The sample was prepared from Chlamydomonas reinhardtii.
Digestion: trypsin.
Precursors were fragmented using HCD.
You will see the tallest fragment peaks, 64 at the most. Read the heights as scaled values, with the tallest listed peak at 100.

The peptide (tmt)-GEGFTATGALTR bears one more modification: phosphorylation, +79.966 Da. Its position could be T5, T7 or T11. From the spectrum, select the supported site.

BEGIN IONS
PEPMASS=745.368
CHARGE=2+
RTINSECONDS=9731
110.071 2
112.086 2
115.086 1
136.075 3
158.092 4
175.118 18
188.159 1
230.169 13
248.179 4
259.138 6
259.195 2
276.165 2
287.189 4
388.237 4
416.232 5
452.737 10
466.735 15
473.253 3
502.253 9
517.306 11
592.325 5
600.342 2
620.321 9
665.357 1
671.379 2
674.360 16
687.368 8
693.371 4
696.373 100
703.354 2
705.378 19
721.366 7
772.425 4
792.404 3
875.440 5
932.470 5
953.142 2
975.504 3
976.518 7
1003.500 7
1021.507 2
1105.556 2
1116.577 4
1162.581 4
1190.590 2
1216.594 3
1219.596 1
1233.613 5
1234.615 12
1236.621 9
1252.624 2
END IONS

Take b5 at 721.366 and b6 at 792.404: this evidence fits T7 and not T5. Take y2 at 276.165 and y5 at 517.306: this evidence fits T7 and not T11. Answer: T7 ((tmt)-GEGFTAT(ph)GALTR).

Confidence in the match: near certain, 99%
Explained peaks: immonium R-NH3 (112.09); y1-NH3 (158.09); y1 (175.12); intact tag (230.17); y2-NH3 (259.14); a1 (259.20); y2 (276.17); b1 (287.19); a2 (388.24); b2 (416.23); b3 (473.25); y5 (517.31); a4 (592.33); y6-H3PO4 (600.34); b4 (620.32); y7-H3PO4 (671.38); a5 (693.37); precursor-H3PO4²⁺ (696.37); b5-H2O (703.35); b5 (721.37); y8-H3PO4 (772.43); b6 (792.40); b7-H3PO4 (875.44); b8-H3PO4 (932.47); y10-H3PO4 (976.52); b9-H3PO4 (1003.50); y11-H3PO4 (1105.56); b10-H3PO4 (1116.58)